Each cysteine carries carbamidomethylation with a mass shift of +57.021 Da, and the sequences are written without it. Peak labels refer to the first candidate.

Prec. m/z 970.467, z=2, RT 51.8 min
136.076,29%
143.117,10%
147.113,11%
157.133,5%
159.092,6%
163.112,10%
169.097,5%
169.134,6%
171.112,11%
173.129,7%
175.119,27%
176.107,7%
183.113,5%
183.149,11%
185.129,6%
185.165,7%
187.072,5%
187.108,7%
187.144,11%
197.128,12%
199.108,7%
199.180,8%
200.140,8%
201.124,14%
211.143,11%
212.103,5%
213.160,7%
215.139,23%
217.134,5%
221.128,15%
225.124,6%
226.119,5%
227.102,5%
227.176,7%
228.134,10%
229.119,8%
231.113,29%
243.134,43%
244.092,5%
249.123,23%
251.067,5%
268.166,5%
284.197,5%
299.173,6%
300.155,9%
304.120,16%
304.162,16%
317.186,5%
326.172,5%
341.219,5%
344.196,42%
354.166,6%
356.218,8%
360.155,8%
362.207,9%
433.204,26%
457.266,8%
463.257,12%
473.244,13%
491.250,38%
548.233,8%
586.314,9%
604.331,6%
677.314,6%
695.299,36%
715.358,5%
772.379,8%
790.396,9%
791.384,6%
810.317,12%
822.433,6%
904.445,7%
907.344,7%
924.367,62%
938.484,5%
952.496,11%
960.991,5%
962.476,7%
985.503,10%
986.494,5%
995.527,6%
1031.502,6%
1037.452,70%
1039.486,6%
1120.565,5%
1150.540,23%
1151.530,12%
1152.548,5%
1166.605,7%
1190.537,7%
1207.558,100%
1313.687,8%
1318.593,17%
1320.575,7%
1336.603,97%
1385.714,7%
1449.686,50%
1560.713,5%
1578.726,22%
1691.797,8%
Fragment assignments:
int(GL-CO): 143.12
int(GL): 171.11
y1: 175.12
int(EG): 187.07
int(TL-CO): 187.14
int(TL-H2O): 197.13
int(LI-CO): 199.18
int(IN-CO): 200.14
int(TL): 215.14
a2: 221.13
int(LE-H2O): 225.12
int(LI): 227.18
int(IN): 228.13
b2-H2O: 231.11
int(LE): 243.13
b2: 249.12
int(GLI): 284.20
int(IEG): 300.16
y2: 304.16
int(LIN): 341.22
b3-H2O: 344.20
int(LEI): 356.22
b3: 362.21
y3: 433.20
int(TLEI): 457.27
a4: 463.26
b4-H2O: 473.24
b4: 491.25
y4: 548.23
b5: 604.33
y5: 695.30
b7-H2O: 772.38
b7: 790.40
y7-NH3: 907.34
y7: 924.37
y8: 1037.45
y9: 1150.54
y10-NH3: 1190.54
y10: 1207.56
y11-H2O: 1318.59
y11: 1336.60
y12: 1449.69
y13-H2O: 1560.71
y13: 1578.73
y14: 1691.80
Sequences that fit:
1. FTLEIEGLINDFDEER (0.99)
PTMs: none
Bonds covered: 13 of 15
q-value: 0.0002
Neutral mass: 1938.919 Da
Order not shown by the fragments: F1-T2, N10-D11

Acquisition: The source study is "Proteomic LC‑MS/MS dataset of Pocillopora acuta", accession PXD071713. Origin (species): Pocillopora acuta. Recorded for this sample: material: whole larvae (pool of 10); time: stage 4 settler. Proteolysis: trypsin. Instrument and fragmentation method: Q Exactive HF, HCD.